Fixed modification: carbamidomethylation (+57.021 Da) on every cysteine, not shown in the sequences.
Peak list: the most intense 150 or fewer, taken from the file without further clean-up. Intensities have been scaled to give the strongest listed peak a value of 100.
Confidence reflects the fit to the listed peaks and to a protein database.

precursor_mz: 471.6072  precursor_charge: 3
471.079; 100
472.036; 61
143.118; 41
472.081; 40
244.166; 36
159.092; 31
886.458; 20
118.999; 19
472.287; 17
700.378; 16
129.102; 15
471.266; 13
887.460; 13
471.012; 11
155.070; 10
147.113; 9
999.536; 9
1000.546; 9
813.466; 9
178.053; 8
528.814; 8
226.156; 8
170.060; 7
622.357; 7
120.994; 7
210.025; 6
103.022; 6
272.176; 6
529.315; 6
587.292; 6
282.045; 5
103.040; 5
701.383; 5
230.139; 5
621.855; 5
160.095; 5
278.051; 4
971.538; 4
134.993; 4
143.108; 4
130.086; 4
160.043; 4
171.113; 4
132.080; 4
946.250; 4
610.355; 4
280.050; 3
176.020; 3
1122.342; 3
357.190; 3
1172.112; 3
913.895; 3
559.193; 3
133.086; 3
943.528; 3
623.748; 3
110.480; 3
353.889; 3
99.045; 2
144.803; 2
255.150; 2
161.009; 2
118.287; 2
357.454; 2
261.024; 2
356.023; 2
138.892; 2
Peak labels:
  147.113 y1
  244.166 y2
  943.528 y8
  528.814 y9++
  621.855 y10++
  171.113 b2
  357.190 b3
  129.102 y1-H2O
  130.086 y1-NH3
  226.156 y2-H2O
  622.357 y6-H2O
  143.118 a2
  159.092 immonium W
  160.095 immonium W M+1
  529.315 y9++ M+1
Peptide call: GLWLFRGPEIPK (confidence 90%)
Modified residues: none | Mass error: +1.5 ppm | Intensity explained: 27% | Order not fixed by the main ion series: G1-L2, F5-I10

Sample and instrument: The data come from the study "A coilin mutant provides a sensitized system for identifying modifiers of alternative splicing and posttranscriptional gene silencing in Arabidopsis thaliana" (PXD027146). The biological source of the sample is Arabidopsis thaliana. The peptides come from proteins digested with trypsin. Instrument: Q Exactive, HCD.